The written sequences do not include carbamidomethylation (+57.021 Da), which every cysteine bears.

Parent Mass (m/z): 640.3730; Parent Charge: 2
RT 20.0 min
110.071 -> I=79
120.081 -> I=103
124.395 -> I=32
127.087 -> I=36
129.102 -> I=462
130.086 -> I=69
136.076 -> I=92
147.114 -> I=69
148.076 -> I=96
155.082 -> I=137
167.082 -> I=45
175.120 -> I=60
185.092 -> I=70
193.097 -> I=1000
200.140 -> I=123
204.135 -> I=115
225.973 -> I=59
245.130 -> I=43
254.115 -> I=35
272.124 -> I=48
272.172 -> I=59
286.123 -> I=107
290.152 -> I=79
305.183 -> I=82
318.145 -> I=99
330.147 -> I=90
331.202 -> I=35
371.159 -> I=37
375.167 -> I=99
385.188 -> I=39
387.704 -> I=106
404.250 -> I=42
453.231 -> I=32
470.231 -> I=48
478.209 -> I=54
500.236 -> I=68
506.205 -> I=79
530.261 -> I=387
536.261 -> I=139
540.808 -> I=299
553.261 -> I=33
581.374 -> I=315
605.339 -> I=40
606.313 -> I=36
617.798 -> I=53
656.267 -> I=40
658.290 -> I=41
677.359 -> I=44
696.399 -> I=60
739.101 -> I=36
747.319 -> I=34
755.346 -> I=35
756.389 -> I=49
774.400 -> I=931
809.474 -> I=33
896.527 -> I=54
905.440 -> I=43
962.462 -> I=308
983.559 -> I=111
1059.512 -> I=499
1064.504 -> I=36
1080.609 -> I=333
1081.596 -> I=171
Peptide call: AKPSSIDPVIPR
Confidence: almost certain
Alternatives: -
Calculated monoisotopic mass: 1278.7296 Da | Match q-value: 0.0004 | Stretches of unproven order: A1-K2, P8-I10
Fragment matches:
175.120  y1
272.172  y2
581.374  y5
696.399  y6
809.474  y7
896.527  y8
983.559  y9
1080.609  y10
540.808  y10^2
200.140  b2

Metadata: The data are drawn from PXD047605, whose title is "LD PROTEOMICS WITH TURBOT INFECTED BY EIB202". Sample source (organism): Scophthalmus maximus. Recorded for this sample: material: liver lipid droplets; time: 48 hours post-injection; treatment: PBS injection (control). Digestion protease: trypsin. Fragment spectra were generated by HCD and measured on Q Exactive HF.